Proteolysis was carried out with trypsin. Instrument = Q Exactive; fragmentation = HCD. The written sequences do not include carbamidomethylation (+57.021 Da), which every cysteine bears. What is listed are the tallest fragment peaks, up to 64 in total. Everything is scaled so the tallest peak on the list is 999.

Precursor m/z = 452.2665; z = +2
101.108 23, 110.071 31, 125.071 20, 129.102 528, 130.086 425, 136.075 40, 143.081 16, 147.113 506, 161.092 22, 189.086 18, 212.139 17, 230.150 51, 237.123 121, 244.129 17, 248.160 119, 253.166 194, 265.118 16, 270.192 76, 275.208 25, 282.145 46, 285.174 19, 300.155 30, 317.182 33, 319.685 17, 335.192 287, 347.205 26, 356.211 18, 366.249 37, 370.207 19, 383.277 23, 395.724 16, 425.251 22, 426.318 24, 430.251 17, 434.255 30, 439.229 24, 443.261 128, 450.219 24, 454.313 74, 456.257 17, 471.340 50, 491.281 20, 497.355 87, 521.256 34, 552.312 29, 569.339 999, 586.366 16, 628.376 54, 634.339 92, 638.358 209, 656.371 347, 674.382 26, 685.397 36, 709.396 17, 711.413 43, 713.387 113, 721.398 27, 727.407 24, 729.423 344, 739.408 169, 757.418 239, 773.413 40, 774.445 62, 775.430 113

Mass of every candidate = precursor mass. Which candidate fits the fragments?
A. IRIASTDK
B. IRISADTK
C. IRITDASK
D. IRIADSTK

D.

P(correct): 99%
Interpreted peaks: 147.113 -> y1, 248.160 -> y2, 335.192 -> y3, 450.219 -> y4, 521.256 -> y5, 634.339 -> y6, 395.724 -> y7++, 270.192 -> b2, 383.277 -> b3, 454.313 -> b4, 569.339 -> b5, 285.174 -> b5++, 656.371 -> b6, 757.418 -> b7, 129.102 -> y1-H2O, 130.086 -> y1-NH3, 230.150 -> y2-H2O, 317.182 -> y3-H2O, 773.413 -> y7-NH3, 253.166 -> b2-NH3, 366.249 -> b3-NH3, 552.312 -> b5-NH3, 638.358 -> b6-H2O, 319.685 -> b6-H2O++, 739.408 -> b7-H2O, 370.207 -> b7-H2O++, 426.318 -> a4, 628.376 -> a6, 729.423 -> a7, 443.261 -> precursor-H2O++, 161.092 -> int ST-CO, 189.086 -> int ST, 300.155 -> int IAD, 456.257 -> int RIAD, 101.108 -> imm. K